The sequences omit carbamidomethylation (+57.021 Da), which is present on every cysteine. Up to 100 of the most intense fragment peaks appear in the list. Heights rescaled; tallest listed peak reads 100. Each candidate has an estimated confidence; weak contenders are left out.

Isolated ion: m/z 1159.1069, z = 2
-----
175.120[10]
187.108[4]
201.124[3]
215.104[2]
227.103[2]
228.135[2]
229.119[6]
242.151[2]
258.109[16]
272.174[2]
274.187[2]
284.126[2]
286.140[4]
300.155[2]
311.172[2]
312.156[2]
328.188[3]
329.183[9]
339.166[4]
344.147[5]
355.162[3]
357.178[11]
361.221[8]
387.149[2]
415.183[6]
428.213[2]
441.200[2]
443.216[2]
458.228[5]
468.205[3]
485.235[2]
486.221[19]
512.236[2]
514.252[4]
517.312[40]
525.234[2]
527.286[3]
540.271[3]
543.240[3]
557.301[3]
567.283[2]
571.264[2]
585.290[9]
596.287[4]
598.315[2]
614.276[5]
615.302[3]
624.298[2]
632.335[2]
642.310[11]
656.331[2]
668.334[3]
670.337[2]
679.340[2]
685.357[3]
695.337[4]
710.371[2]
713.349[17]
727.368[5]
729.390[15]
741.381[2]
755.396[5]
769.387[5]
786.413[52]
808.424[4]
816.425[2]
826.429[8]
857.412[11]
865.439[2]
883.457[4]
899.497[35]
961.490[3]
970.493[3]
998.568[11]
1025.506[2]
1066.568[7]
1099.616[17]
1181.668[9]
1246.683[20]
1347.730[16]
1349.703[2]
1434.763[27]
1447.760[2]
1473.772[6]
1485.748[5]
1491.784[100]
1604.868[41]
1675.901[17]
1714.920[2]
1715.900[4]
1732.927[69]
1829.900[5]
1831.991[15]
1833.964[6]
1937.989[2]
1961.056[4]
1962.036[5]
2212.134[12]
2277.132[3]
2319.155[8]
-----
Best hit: AADVEVGALGSTFTVLGPDGVSVR
Estimated confidence: 0.99
Alternative assignments: nothing close
Chemical formula: C101H165N27O35
Precursor error: +1.3 ppm
Matched intensity: 80%
Bonds covered: 20 of 23
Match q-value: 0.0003
Species: Streptomyces rimosus
Observed mass: 2316.199 Da
Explained peaks: y1 175.120 | y2 274.187 | y3 361.221 | y5 517.312 | y6 632.335 | y7 729.390 | y8 786.413 | y9 899.497 | y10 998.568 | y11 1099.616 | y12 1246.683 | y13 1347.730 | y14 1434.763 | y15 1491.784 | y16 1604.868 | y17 1675.901 | y18 1732.927 | y19 1831.991 | y20 1961.056 | b3 258.109 | b4 357.178 | b5 486.221 | b6 585.290 | b7 642.310 | b8 713.349 | b9 826.429 | b10 883.457 | b11 970.493 | y8-NH3 769.387 | y15-H2O 1473.772 | y18-H2O 1714.920 | y18-NH3 1715.900 | b4-H2O 339.166 | b5-H2O 468.205 | b6-H2O 567.283 | b7-H2O 624.298 | b8-H2O 695.337 | b9-H2O 808.424 | b10-H2O 865.439 | a4 329.183 | a5 458.228 | a8 685.357 | int(VS) 187.108 | int(TV) 201.124 | int(DV) 215.104 | int(VGA) 228.135 | int(VE) 229.119 | int(GAL) 242.151 | int(ADV) 286.140 | int(VEV) 328.188 | int(DVE) 344.147 | int(ADVE) 415.183 | int(DVEV) 443.216

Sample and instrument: Sample species: Streptomyces rimosus subsp. rimosus. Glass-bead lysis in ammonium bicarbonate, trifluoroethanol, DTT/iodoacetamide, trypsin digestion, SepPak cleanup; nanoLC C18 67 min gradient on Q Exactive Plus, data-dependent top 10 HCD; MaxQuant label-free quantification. Sample details: material: cells. The proteins underwent trypsin digestion. Charge deconvolution was applied to those fragments whose charge was readable.